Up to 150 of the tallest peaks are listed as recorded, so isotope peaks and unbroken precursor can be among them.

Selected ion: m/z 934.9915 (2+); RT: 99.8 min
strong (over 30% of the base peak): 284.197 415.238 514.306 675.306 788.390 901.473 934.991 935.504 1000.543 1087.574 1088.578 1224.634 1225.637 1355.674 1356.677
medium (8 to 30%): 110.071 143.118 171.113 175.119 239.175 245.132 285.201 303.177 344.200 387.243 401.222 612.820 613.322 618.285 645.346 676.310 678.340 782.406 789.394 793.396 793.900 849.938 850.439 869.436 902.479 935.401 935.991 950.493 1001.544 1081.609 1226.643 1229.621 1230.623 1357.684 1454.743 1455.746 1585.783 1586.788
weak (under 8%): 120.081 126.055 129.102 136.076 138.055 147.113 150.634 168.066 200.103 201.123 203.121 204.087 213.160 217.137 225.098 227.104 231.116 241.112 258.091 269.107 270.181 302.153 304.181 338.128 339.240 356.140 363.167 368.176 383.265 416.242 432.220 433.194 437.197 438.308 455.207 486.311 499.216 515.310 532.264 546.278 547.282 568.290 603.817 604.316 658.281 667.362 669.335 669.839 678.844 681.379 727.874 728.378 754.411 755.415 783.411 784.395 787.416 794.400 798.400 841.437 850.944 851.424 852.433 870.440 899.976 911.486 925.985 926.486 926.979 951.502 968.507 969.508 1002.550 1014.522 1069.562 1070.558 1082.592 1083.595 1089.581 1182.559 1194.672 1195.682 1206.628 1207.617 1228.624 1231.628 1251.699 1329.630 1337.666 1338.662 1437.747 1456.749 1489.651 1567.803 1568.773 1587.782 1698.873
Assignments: 110.071 (H immonium); 143.118 (a(2)); 171.113 (b(2)); 175.119 (y(1)); 203.121 (MV-28 internal); 213.160 (VI internal); 217.137 (IM-28 internal); 225.098 (HS internal); 231.116 (MV internal); 241.112 (MH-28 internal); 245.132 (IM internal); 269.107 (MH internal); 284.197 (b(3)); 285.201 (b(3) M+1); 303.177 (y(2)); 304.181 (y(2) M+1); 338.128 (MHS-18 internal); 344.200 (VIM internal); 356.140 (MHS internal); 368.176 (VMH internal); 383.265 (VLLG internal); 387.243 (a(4)); 415.238 (b(4)); 416.242 (b(4) M+1); 432.220 (y(3)); 455.207 (VMHS internal); 486.311 (a(5)); 499.216 (MVMH internal); 514.306 (b(5)); 515.310 (b(5) M+1); 603.817 (y(11)-18(2+)); 604.316 (y(11)-18(2+) M+1); 612.820 (y(11)(2+)); 613.322 (y(11)(2+) M+1); 618.285 (y(5)); 645.346 (b(6)); 658.281 (y(6)-17); 669.335 (y(12)-18(2+)); 669.839 (y(12)-18(2+) M+1); 675.306 (y(6)); 676.310 (y(6) M+1); 678.340 (y(12)(2+)); 678.844 (y(12)(2+) M+1); 727.874 (y(13)(2+)); 728.378 (y(13)(2+) M+1); 754.411 (a(7)); 755.415 (a(7) M+1); 782.406 (b(7)); 783.411 (b(7) M+1); 784.395 (y(14)-18(2+)); 788.390 (y(7)); 789.394 (y(7) M+1); 793.396 (y(14)(2+)); 793.900 (y(14)(2+) M+1); 794.400 (y(14)(2+) M+2); 841.437 (a(8)); 849.938 (y(15)(2+)); 850.439 (y(15)(2+) M+1); 850.944 (y(15)(2+) M+2); 851.424 (b(8)-18); 852.433 (b(8)-18 M+1); 869.436 (b(8)); 870.440 (b(8) M+1); 901.473 (y(8)); 902.479 (y(8) M+1); 925.985 (prec-18(2+)); 926.486 (prec-18(2+) M+1); 934.991 (prec(2+)); 950.493 (b(9)-18); 951.502 (b(9)-18 M+1); 968.507 (b(9)); 969.508 (b(9) M+1); 1000.543 (y(9)); 1001.544 (y(9) M+1); 1002.550 (y(9) M+2); 1069.562 (y(10)-18); 1070.558 (y(10)-18 M+1); 1087.574 (y(10)); 1088.578 (y(10) M+1); 1089.581 (y(10) M+2); 1194.672 (b(11)); 1195.682 (b(11) M+1); 1206.628 (y(11)-18); 1207.617 (y(11)-17); 1224.634 (y(11)); 1225.637 (y(11) M+1); 1226.643 (y(11) M+2); 1251.699 (b(12)); 1337.666 (y(12)-18); 1338.662 (y(12)-18 M+1); 1355.674 (y(12)); 1356.677 (y(12) M+1); 1357.684 (y(12) M+2); 1437.747 (b(14)); 1454.743 (y(13)); 1455.746 (y(13) M+1); 1456.749 (y(13) M+2); 1585.783 (y(14)); 1586.788 (y(14) M+1); 1587.782 (y(14) M+2); 1698.873 (y(15))
ID: AVIMVMHSVLLGGEEQR
Reliability: near certain, 99%
Alternative assignments: none close
Formula: C80H137N23O24S2
Monoisotopic mass: 1867.9648 Da
Error: +1.9 ppm
Cleavages seen: 14 of 16
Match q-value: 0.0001
Protein match: Retinal guanylyl cyclase 1 (GUCY2D, P55203)
Neutral mass: 1867.968 Da
Order taken from the database: A1-V2, G13-E14

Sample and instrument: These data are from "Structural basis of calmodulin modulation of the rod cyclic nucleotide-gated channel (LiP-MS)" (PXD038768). Species of origin: Bos taurus. Sample conditions: material: rod outer segment membranes. Proteolysis: trypsin. Setup: Orbitrap Exploris 480, HCD.